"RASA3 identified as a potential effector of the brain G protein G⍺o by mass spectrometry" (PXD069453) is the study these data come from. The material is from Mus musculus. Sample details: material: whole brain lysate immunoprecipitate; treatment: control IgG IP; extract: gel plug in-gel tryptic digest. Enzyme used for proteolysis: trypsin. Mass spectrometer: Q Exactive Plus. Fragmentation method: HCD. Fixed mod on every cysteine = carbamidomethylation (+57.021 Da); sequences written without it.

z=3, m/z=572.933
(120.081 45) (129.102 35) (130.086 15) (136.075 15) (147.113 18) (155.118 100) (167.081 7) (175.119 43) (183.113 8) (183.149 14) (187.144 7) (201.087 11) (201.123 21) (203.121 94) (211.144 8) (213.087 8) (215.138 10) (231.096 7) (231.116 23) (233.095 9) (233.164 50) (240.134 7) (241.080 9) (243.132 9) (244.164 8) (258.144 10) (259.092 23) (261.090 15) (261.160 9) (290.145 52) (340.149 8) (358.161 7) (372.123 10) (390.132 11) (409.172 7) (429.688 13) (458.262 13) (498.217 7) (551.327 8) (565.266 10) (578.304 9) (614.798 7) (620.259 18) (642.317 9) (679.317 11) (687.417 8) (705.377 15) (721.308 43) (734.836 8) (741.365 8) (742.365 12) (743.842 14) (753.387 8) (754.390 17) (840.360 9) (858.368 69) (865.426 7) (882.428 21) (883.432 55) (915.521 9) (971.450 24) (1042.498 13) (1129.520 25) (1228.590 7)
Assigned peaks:
175.12	y1 +R
290.15	y2 +D
620.26	y5 +SQD
721.31	y6 +T
858.37	y7 +H
429.69	y7²⁺
971.45	y8 +I
1042.50	y9 +A
1129.52	y10 +S
565.27	y10²⁺
1228.59	y11 +V
614.80	y11²⁺
679.32	y12²⁺ +E
743.84	y13²⁺ +E
231.12	b2 +VM
840.36	y7-H2O
734.84	y13-H2O²⁺
203.12	a2
240.13	int. VSA-H2O
258.14	int. VSA
340.15	int. EEV-H2O
358.16	int. EEV
372.12	int. MEE-H2O
390.13	int. MEE
Best hit: VMEEVSAIHTSQDDR
Estimated confidence: 0.99
Elemental formula: C69H113N21O28S | Share of listed intensity explained: 44% | Source protein: Adenomatous polyposis coli protein (Apc, Q61315) | Order not shown by the fragments: V1-M2, S11-D13